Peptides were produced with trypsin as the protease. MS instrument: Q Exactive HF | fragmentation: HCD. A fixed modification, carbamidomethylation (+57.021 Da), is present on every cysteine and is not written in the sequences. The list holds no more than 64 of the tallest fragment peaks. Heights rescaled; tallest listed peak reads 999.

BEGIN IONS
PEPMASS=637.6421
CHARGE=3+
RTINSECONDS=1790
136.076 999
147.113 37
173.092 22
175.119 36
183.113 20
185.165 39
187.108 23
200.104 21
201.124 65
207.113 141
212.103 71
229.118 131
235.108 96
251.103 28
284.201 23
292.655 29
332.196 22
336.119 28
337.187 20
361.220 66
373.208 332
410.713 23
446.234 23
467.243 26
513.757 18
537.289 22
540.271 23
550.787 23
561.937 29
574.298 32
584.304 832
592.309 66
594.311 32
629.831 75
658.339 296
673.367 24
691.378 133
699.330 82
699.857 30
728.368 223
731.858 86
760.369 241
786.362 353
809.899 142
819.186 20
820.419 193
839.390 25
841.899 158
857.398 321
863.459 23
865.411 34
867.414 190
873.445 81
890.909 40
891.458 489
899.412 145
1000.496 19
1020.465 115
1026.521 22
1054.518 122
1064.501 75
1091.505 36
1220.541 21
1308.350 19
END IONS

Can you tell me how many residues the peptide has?
Number of residues: 17.

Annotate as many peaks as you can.
147.113 [y1 +K]; 373.208 [y3 +PE]; 187.108 [y3 2+]; 584.304 [y5 +PN]; 292.655 [y5 2+]; 699.330 [y6 +D]; 786.362 [y7 +S]; 857.398 [y8 +A]; 1020.465 [y9 +Y]; 1091.505 [y10 +A]; 1220.541 [y11 +E]; 592.309 [b5]; 691.378 [b6 +V]; 820.419 [b7 +E]; 410.713 [b7 2+]; 891.458 [b8 +A]; 446.234 [b8 2+]; 1054.518 [b9 +Y]; 839.390 [y8-H2O]; 574.298 [b5-H2O]; 673.367 [b6-H2O]; 337.187 [b6-H2O 2+]; 873.445 [b8-H2O]; 863.459 [a8]; 1026.521 [a9]; 201.124 [int. VE-CO]; 207.113 [int. AY-CO]; 212.103 [int. PN]; 229.118 [int. VE]; 235.108 [int. AY]; 136.076 [immonium Y]

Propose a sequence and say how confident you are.
KTFQSVEAYASDPNPEK - firm, 99%

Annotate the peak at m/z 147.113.
The peak at m/z 147.113 is assigned to y1, which represents the last residue (K), charge 1+.

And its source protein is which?
Small ribosomal subunit protein bS20 (rpsT, P73336), residues 34 to 50.

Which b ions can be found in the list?
b5, b6, b7, b8 and b9.

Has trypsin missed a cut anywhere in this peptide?
Yes, 1: after K1.